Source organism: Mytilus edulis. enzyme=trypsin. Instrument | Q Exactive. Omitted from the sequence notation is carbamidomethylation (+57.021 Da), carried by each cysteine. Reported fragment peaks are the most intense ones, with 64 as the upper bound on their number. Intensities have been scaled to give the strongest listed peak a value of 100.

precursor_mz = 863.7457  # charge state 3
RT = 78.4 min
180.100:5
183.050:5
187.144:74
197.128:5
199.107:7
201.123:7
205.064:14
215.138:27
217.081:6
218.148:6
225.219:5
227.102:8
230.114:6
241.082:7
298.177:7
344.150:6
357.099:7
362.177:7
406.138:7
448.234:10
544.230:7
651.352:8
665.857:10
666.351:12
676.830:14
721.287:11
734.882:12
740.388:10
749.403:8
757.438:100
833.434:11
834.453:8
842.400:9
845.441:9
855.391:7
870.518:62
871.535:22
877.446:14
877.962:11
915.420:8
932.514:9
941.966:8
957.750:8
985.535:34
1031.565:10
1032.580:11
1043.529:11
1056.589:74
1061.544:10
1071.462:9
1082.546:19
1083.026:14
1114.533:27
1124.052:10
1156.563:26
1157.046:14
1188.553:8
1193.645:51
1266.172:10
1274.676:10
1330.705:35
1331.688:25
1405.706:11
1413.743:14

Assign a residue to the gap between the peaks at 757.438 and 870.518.
The gap amounts to 113.080; the matching residue is leucine or isoleucine (L/I) at residue mass 113.084.

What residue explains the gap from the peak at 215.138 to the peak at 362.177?
Peak-to-peak difference 147.039; matches methionine (M) with oxidation, residue mass 147.035.

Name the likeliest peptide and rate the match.
TIM[Oxidation]GSNSEYIM[Oxidation]HHADIPVIICR
Chance of being right: 0.99
Other contenders: nothing close

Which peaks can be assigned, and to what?
187.144: a2 | 197.128: b2-H2O | 205.064: M[Oxidation]G internal | 215.138: b2 | 217.081: SE internal | 298.177: b3-CH4SO | 362.177: b3 | 406.138: M[Oxidation]GSN internal | 448.234: y3 | 665.857: y11++ | 757.438: y6 | 870.518: y7 | 877.446: y14++ | 941.966: y15++ | 1056.589: y9 | 1114.533: y19++ | 1193.645: y10 | 1330.705: y11 | 1413.743: y12-CH4SO

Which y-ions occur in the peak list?
y3, y6, y7, y9, y10, y11, y14, y15 and y19.

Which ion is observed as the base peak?
The ion observed at m/z 757.438 is y6. It represents the last 6 residues (PVIICR), charge 1+.

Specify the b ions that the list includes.
b2 and b3.